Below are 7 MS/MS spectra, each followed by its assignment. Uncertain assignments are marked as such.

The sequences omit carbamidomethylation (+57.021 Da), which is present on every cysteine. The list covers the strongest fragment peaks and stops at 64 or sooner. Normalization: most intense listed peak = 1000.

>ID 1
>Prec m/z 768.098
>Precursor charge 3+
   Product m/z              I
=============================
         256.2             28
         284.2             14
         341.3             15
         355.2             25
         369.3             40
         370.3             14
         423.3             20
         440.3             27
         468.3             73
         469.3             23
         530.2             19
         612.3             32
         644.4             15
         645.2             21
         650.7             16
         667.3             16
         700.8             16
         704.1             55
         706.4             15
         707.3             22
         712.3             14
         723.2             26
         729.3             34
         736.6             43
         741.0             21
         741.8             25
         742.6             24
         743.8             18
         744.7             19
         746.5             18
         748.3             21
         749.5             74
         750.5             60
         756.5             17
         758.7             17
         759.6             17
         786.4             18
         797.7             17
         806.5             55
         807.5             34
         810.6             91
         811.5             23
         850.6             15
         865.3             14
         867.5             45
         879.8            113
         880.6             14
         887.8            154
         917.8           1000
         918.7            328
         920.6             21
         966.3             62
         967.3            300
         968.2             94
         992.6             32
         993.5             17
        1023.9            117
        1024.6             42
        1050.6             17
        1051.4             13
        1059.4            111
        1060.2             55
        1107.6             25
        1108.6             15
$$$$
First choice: ALALVPDNAVLLSNLSAAHLGNK as its M+1 isotope
Confidence in the match: very strong, 99%
Modified residues: none | Calculated monoisotopic mass: 2300.2852 Da
Peak identities:
y10	1024.6
y18^2	917.8
y19^2	967.3
y20^2	1023.9
y21^2	1059.4
b3	256.2
b4	369.3
b5	468.3
b18^2	867.5
b20^2	992.6
b4 M+1	370.3
b5 M+1	469.3

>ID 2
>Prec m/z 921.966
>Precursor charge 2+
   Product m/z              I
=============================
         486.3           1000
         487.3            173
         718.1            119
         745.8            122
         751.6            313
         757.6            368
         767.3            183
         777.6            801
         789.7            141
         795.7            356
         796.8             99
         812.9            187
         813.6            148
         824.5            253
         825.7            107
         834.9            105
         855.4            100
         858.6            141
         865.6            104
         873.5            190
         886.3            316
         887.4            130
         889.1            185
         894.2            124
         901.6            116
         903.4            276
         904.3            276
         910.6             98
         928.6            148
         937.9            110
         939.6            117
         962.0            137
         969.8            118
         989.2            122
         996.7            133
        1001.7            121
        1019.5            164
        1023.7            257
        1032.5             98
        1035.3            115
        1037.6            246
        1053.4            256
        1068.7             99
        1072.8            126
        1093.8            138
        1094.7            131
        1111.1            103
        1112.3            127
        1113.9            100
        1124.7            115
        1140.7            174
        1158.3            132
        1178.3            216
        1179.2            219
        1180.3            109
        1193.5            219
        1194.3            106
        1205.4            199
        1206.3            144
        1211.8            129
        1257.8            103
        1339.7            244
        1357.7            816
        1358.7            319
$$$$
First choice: FAAPSSAASGGN(deam)GPAIPTIR
Confidence in the match: very strong, 99%
Modified residues: deamidation on N12 | Calculated monoisotopic mass: 1841.9272 Da
Peak identities:
y4	486.3
y7	767.3
y8	824.5
y9	939.6
y10	996.7
y11	1053.4
y12	1140.7
y13	1211.8
y17^2	777.6
b11	904.3
b12	1019.5
b16	1357.7
b11-H2O	886.3
b16-H2O	1339.7
y4 M+1	487.3
y8 M+1	825.7
b11-H2O M+1	887.4
b16 M+1	1358.7

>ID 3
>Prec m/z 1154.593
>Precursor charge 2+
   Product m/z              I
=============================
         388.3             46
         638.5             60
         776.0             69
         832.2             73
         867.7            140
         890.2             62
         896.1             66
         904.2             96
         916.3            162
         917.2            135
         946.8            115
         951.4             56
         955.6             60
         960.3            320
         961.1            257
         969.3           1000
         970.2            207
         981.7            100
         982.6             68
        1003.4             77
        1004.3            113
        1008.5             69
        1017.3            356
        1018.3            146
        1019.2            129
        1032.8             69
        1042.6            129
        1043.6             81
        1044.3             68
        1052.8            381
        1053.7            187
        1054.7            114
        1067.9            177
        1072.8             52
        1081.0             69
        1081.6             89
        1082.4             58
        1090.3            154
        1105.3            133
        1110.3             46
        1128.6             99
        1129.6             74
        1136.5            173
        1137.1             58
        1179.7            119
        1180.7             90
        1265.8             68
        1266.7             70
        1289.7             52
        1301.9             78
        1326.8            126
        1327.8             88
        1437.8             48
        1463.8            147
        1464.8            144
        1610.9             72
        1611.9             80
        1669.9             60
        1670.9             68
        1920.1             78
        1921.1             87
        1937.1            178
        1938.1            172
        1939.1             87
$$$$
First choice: VTAVPTQFHFHSTSEHLLAGK as its M+1 isotope
Confidence in the match: strong, 95%
Modified residues: none | Calculated monoisotopic mass: 2306.1808 Da
Peak identities:
y4	388.3
y6	638.5
y9	955.6
y10	1042.6
y11	1179.7
y12	1326.8
y13	1463.8
y14	1610.9
y17	1937.1
y17^2	969.3
b9	981.7
b10	1128.6
b11	1265.8
b15	1669.9
b16^2	904.2
b18^2	1017.3
b19^2	1052.8
y17-H2O^2 or b17^2	960.3
b9 M+1	982.6
y10 M+1	1043.6
b10 M+1	1129.6
y11 M+1	1180.7
y12 M+1	1327.8
y13 M+1	1464.8
y14 M+1	1611.9
b15 M+1	1670.9
y17 M+1	1938.1

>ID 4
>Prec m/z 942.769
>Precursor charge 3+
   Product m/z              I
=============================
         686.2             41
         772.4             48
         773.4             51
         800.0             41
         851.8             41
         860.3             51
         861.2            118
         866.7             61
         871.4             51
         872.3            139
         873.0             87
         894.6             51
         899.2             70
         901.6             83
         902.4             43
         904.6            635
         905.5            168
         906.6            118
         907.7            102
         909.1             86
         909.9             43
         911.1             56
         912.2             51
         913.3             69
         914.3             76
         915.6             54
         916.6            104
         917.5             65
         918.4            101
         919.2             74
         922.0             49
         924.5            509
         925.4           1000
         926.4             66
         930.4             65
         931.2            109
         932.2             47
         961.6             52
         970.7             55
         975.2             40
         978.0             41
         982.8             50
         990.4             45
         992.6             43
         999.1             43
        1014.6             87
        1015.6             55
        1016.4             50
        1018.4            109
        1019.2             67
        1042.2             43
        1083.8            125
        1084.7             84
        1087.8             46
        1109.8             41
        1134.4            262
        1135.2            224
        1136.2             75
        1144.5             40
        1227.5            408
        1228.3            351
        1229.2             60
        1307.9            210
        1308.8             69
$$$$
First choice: NPCWTMAMLSFDKEVLEYALYDK as its M+2 isotope
Confidence in the match: very strong, 98%
Modified residues: only the fixed ones | Calculated monoisotopic mass: 2823.2958 Da
Peak identities:
y6	772.4
y7	901.6
y8	1014.6
y18^2	1083.8
y19^2	1134.4
y20^2	1227.5
y17^2 or b17-H2O^2	1018.4
y8 M+1	1015.6

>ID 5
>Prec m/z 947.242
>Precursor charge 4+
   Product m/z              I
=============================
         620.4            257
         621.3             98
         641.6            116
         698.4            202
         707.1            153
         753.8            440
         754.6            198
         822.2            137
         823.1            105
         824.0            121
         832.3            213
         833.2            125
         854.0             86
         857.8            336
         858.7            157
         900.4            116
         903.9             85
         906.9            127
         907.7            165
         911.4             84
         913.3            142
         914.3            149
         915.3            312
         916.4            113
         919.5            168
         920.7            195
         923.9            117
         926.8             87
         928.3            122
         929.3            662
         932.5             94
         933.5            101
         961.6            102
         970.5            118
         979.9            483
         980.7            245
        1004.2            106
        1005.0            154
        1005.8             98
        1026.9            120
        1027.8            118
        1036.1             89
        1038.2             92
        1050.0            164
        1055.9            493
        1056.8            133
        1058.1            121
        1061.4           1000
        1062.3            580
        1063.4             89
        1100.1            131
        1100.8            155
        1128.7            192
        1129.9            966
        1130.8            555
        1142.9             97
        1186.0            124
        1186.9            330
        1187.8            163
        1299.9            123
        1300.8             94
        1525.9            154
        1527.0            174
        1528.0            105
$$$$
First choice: Q(deam)GTVARPGGYVVNLLHYEDAAALAAAILRGDGSGPFR as its M+2 isotope
Confidence in the match: weak, 40%
Runners-up: QGTVARPGGYVVN(deam)LLHYEDAAALAAAILRGDGSGPFR as its M+2 isotope (very weak, 35%); QGTVARPGGYVVNLLHYEDAAALAAAILRGDGSGPFR as its M+3 isotope (very weak, 10%); anything else (very weak, 15%)
Either deamidation, or the instrument picked a heavier isotope.
Peak identities under the best match:
y6	620.4
y17^2	822.2
y18^2	857.8
y19^2	915.3
y20^2	979.9
y21^2	1061.4
y22^2	1129.9
y22^3	753.8
b15	1527.0
b17^2	914.3
b19^2	1036.1
b22^2	1142.9
b31^3	1055.9
y25^2 or y13-NH3	1299.9
y6 M+1	621.3
b15 M+1	1528.0

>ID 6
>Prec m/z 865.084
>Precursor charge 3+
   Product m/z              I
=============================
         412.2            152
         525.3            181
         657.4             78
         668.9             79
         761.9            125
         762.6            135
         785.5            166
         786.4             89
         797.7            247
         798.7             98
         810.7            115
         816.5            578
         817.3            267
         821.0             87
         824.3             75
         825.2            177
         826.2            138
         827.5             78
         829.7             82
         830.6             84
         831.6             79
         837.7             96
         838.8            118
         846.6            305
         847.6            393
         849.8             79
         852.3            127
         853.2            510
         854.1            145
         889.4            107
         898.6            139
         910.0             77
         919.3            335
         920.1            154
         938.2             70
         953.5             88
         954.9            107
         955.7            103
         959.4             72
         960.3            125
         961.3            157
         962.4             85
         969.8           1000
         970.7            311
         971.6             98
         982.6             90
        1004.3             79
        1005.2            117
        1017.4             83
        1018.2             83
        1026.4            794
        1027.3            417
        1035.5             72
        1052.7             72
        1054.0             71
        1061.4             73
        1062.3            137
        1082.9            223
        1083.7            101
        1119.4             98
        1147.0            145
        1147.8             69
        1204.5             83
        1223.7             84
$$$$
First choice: QGDQLLTNEAGEITSHLQGMFFR as its M+1 isotope
Confidence in the match: very strong, 98%
Modified residues: none | Calculated monoisotopic mass: 2591.2438 Da
Peak identities:
y5	657.4
y6	785.5
y7	898.6
y8	1035.5
y10	1223.7
y11^2	668.9
y13^2	761.9
y14^2	797.7
y16^2	919.3
y17^2	969.8
y18^2	1026.4
y19^2	1082.9
y20^2	1147.0
y21^2	1204.5
b16^2	847.6
y16-H2O^2	910.0
b4-NH3	412.2
b5-NH3	525.3
b18-H2O^2	959.4
y6 M+1	786.4

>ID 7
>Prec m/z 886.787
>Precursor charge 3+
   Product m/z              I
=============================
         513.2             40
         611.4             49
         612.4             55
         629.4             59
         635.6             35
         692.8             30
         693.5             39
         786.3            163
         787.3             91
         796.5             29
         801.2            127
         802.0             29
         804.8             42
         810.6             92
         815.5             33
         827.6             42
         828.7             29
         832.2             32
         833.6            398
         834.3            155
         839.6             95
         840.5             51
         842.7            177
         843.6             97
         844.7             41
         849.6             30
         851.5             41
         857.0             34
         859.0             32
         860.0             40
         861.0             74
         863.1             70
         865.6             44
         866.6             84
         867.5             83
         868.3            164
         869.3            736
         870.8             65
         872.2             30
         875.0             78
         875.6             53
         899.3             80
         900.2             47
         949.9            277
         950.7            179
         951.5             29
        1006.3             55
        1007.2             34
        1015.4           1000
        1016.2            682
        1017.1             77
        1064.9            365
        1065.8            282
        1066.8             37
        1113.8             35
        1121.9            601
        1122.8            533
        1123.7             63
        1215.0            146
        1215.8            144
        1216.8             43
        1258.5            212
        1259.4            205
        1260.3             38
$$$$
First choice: AASWNVMTLIWDSTYLRFLAN(deam)GK
Confidence in the match: moderate, 75%
Runners-up: AASWNVMTLIWDSTYLRFLANGK as its M+1 isotope (very weak, 15%)
Either deamidation, or the instrument picked a heavier isotope.
Peak identities under the best match:
y12^2	693.5
y13^2	786.3
y14^2	842.7
y16^2	949.9
y17^2	1015.4
y18^2	1064.9
y19^2	1121.9
y20^2	1215.0
y20^3	810.6
y21^2	1258.5
y21^3	839.6
b6	629.4
b5-NH3	513.2
b6-H2O	611.4

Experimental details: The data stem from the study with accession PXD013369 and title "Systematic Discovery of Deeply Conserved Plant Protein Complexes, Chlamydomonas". organism=Chlamydomonas reinhardtii. Sample details: run type: fraction series; strain: UTEX 2337 (cell wall-less); material: whole cells; extract: nuclear extract (CelLytic PN kit); method: size exclusion fractionation (BioSep-SEC-s4000), Orbitrap Fusion; fraction: 34. The proteins were cleaved with trypsin. The fragment scans are low resolution (about ±0.5 m/z).